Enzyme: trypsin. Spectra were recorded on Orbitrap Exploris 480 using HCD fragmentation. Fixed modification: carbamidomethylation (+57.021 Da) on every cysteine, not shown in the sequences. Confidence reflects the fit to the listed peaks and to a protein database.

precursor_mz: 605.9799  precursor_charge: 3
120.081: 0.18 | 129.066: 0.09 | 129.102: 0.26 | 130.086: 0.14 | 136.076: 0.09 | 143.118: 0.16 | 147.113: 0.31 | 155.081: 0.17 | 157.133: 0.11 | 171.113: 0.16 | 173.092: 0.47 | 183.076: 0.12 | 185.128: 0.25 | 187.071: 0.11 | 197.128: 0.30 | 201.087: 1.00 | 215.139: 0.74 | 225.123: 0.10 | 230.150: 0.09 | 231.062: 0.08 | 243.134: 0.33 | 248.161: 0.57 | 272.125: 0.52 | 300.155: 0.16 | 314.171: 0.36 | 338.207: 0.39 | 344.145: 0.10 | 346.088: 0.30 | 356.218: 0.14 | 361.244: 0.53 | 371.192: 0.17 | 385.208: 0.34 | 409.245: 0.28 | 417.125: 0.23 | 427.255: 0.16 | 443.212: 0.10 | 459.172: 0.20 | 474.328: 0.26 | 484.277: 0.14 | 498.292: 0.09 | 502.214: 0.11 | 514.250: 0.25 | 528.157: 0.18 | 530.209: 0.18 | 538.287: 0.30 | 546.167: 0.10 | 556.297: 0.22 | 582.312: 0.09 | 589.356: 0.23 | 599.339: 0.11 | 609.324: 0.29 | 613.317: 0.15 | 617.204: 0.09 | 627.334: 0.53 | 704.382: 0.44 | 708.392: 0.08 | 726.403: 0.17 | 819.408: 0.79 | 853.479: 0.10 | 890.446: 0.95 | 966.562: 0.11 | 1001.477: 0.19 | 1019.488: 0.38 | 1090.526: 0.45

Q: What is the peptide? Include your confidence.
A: EILAEAVAEADDDILTK [99%]

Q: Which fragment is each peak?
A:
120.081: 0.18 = none | 129.066: 0.09 = none | 129.102: 0.26 = y1-H2O | 130.086: 0.14 = y1-NH3 | 136.076: 0.09 = none | 143.118: 0.16 = internal AV-CO | 147.113: 0.31 = y1 | 155.081: 0.17 = none | 157.133: 0.11 = internal LA-CO | 171.113: 0.16 = internal AV | 173.092: 0.47 = internal AE-CO | 183.076: 0.12 = internal AE-H2O | 185.128: 0.25 = internal LA | 187.071: 0.11 = internal AD | 197.128: 0.30 = none | 201.087: 1.00 = internal AE | 215.139: 0.74 = a2 | 225.123: 0.10 = b2-H2O | 230.150: 0.09 = y2-H2O | 231.062: 0.08 = internal DD | 243.134: 0.33 = b2 | 248.161: 0.57 = y2 | 272.125: 0.52 = internal AEA | 300.155: 0.16 = internal EAV | 314.171: 0.36 = internal LAE | 338.207: 0.39 = b3-H2O | 344.145: 0.10 = internal DDI | 346.088: 0.30 = internal DDD | 356.218: 0.14 = b3 | 361.244: 0.53 = y3 | 371.192: 0.17 = internal AEAV | 385.208: 0.34 = internal LAEA | 409.245: 0.28 = b4-H2O | 417.125: 0.23 = internal ADDD | 427.255: 0.16 = b4 | 443.212: 0.10 = none | 459.172: 0.20 = internal DDDI | 474.328: 0.26 = y4 | 484.277: 0.14 = none | 498.292: 0.09 = none | 502.214: 0.11 = none | 514.250: 0.25 = none | 528.157: 0.18 = none | 530.209: 0.18 = none | 538.287: 0.30 = b5-H2O | 546.167: 0.10 = none | 556.297: 0.22 = b5 | 582.312: 0.09 = none | 589.356: 0.23 = y5 | 599.339: 0.11 = a6 | 609.324: 0.29 = b6-H2O | 613.317: 0.15 = none | 617.204: 0.09 = none | 627.334: 0.53 = b6 | 704.382: 0.44 = y6 | 708.392: 0.08 = b7-H2O | 726.403: 0.17 = b7 | 819.408: 0.79 = y7 | 853.479: 0.10 = none | 890.446: 0.95 = y8 | 966.562: 0.11 = none | 1001.477: 0.19 = y9-H2O | 1019.488: 0.38 = y9 | 1090.526: 0.45 = y10

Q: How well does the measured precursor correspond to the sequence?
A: Since the calculated m/z is 605.9789, the error works out to +1.6 ppm.